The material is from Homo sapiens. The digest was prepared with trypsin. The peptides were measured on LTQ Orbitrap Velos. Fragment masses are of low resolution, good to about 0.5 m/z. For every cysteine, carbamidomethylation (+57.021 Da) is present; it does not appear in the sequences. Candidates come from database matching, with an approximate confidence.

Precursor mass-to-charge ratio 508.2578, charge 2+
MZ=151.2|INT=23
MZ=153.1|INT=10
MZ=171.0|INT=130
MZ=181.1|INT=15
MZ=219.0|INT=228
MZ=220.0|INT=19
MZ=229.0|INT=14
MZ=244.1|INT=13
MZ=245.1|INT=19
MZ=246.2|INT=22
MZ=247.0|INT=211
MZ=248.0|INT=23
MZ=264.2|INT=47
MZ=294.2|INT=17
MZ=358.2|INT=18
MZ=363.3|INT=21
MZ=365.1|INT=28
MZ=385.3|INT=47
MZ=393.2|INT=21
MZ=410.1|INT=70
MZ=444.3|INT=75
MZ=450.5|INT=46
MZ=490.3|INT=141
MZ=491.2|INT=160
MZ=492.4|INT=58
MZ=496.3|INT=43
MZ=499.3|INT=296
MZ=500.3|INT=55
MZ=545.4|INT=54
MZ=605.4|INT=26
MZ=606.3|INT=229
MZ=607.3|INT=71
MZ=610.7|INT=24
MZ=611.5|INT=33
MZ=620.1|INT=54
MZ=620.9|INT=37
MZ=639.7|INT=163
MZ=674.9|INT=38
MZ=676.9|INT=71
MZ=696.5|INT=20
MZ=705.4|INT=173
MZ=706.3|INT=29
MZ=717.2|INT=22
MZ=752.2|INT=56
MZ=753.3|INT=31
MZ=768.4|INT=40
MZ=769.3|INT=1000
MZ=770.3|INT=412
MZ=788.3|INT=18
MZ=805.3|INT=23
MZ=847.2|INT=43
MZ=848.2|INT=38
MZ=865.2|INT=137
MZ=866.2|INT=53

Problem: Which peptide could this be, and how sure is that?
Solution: DMYDQVLK[Label:2H(4)], probability 0.99

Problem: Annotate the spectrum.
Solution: 151.2 is y1, 264.2 is y2, 363.3 is y3, 491.2 is y4, 606.3 is y5, 769.3 is y6, 385.3 is y6++, 247.0 is b2, 410.1 is b3, 752.2 is b6, 865.2 is b7, 229.0 is b2-H2O, 847.2 is b7-H2O, 219.0 is a2, 499.3 is p-H2O++, 492.4 is y4 isotope, 607.3 is y5 isotope, 753.3 is b6 isotope, 770.3 is y6 isotope, 866.2 is b7 isotope